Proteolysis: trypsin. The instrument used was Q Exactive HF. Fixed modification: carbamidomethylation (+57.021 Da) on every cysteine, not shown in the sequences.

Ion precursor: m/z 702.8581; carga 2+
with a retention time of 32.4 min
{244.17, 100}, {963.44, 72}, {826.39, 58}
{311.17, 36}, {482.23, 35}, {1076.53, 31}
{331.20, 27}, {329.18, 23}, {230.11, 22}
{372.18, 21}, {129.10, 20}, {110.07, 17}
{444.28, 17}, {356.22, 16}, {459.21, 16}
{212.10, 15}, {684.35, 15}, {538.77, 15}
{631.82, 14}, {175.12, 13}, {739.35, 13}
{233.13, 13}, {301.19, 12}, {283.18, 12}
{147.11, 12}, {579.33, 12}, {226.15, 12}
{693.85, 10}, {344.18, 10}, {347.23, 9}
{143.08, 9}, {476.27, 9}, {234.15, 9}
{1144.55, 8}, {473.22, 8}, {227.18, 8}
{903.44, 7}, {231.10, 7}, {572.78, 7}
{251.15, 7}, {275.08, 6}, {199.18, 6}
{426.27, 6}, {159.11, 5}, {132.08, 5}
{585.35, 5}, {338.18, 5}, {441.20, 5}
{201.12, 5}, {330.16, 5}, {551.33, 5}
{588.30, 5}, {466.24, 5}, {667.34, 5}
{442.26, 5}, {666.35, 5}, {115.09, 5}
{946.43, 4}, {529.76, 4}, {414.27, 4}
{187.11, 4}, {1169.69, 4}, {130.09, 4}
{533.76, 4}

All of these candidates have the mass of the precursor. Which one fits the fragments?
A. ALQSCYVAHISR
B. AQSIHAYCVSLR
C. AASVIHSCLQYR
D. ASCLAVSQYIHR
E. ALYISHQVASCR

Chosen: C (AASVIHSCLQYR). b and y ions matched: 2 for A, 2 for B, 17 for C, 2 for D and 2 for E.

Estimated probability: 99%
Annotated peaks: 963.44 (y7), 826.39 (b8), 311.17 (b4-H2O), 482.23 (y7(2+)), 1076.53 (y8), 329.18 (b4), 230.11 (b3), 110.07 (imm H), 212.10 (b3-H2O), 538.77 (y8(2+)), 631.82 (y10(2+)), 175.12 (y1), 739.35 (y5), 301.19 (a4), 579.33 (b6), 693.85 (precursor-H2O(2+)), 143.08 (b2), 473.22 (y7-H2O(2+)), 251.15 (int. IH), 159.11 (int. SV-CO), 338.18 (y2), 551.33 (a6), 588.30 (y9(2+)), 466.24 (y3), 667.34 (y11(2+)), 442.26 (b5), 115.09 (a2), 946.43 (y7-NH3), 529.76 (y8-H2O(2+)), 414.27 (a5), 187.11 (int. SV)